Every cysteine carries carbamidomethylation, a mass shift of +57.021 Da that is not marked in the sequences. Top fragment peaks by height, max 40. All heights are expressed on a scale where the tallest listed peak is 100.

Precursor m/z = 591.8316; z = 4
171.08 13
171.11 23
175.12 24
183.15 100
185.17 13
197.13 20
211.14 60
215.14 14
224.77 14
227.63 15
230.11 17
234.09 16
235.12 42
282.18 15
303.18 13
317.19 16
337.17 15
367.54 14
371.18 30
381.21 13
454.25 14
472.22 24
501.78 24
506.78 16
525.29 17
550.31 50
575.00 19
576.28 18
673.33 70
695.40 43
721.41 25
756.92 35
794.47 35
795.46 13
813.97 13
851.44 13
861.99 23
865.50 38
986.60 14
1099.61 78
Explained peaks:
183.15 → PL-CO internal
1099.61 → y11
211.14 → PL internal
550.31 → y11++
695.40 → y7
235.12 → PH internal
865.50 → y9
756.92 → y15++
794.47 → y8
371.18 → PLC internal
721.41 → y14++
175.12 → y1
501.78 → y10++
472.22 → PLCT internal
171.11 → b2
861.99 → y17++
575.00 → y17+++
525.29 → y5
230.11 → TQ internal
317.19 → y3
227.63 → y4++
282.18 → APL internal
454.25 → y4
Putative peptide: VAPLCTPLATQLPHAVGLAHAAR (prob. 0.99)
Modified residues: only the fixed ones | Formula: C105H174N32O28S | Mass error: +3.2 ppm | Matched intensity: 72% | Backbone bonds with an ion: 13 of 22 | Protein match: Pyruvate dehydrogenase (Acetyl-transferring) E1 component subunit alpha (pdhA, A0ABY6IHU1) | Position in protein: 145-167 | Organism: Streptomyces peucetius | Neutral mass: 2363.297 Da | Residues whose order the peaks leave open: V1-A2, P3-T6, P7-L8, T10-L12, G17-L18

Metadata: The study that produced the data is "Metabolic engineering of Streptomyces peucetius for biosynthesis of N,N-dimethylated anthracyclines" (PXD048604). Sample source (organism): Streptomyces peucetius subsp. caesius. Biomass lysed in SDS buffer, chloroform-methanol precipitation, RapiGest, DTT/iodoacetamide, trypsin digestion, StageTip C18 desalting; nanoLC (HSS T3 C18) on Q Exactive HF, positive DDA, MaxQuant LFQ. Proteolysis was carried out with trypsin. Data were collected with HCD fragmentation on Q Exactive HF.